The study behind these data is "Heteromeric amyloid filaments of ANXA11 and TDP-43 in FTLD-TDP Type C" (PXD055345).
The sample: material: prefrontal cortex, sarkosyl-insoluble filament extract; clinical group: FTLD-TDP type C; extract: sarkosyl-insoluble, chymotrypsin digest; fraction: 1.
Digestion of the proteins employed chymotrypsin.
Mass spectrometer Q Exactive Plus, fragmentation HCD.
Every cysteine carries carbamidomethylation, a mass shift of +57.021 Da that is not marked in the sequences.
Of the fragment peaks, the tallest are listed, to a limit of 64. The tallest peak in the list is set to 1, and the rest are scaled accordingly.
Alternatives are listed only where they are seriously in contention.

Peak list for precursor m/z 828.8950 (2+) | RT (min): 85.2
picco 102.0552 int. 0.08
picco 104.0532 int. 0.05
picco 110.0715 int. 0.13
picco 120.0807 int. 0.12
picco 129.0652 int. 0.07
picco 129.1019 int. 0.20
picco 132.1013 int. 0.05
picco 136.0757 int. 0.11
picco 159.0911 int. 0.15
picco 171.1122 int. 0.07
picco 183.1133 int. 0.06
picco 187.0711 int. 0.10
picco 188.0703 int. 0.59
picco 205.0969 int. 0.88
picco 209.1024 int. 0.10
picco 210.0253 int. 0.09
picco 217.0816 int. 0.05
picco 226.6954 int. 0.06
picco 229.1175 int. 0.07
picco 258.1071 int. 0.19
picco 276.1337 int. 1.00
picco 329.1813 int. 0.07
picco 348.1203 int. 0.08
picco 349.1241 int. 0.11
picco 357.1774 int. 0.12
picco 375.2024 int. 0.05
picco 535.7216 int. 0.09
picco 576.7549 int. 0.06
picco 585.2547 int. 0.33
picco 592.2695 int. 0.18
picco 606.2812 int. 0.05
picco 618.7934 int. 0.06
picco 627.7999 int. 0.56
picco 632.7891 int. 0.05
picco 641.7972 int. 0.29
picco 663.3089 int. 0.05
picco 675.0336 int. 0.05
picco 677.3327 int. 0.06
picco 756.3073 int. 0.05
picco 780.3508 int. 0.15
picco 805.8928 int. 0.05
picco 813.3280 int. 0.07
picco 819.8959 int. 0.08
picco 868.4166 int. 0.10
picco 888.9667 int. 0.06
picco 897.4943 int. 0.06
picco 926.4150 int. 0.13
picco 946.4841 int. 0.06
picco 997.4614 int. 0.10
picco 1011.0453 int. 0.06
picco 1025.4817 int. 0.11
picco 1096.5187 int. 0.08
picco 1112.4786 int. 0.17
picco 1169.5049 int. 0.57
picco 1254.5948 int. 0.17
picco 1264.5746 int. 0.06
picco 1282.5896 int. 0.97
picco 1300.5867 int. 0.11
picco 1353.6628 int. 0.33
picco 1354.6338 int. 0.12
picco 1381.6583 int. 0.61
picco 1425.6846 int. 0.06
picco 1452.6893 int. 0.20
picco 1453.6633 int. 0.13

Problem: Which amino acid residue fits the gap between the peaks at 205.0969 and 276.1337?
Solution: Observed difference: 71.0368. Matching residue: alanine (A). Residue mass: 71.0371.

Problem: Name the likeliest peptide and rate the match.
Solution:
* AGEVPREEEDGLVAW (high, 99%)

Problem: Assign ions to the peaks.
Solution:
102.0552 E immonium
129.0652 b2+
159.0911 W immonium
171.1122 internal GL
187.0711 internal GE
205.0969 y1+
229.1175 internal EV
258.1071 b3+
276.1337 y2+
329.1813 a4+
357.1774 b4+
375.2024 y3+
585.2547 b11++
632.7891 b12-H2O++
641.7972 b12++
819.8959 prec-H2O++
868.4166 b8+
997.4614 b9+
1112.4786 b10+
1169.5049 b11+
1254.5948 a12+
1264.5746 b12-H2O+
1282.5896 b12+
1353.6628 a13+
1381.6583 b13+
1452.6893 b14+

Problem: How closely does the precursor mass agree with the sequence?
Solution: m/z calculated: 828.8968. Resulting error: -2.2 ppm.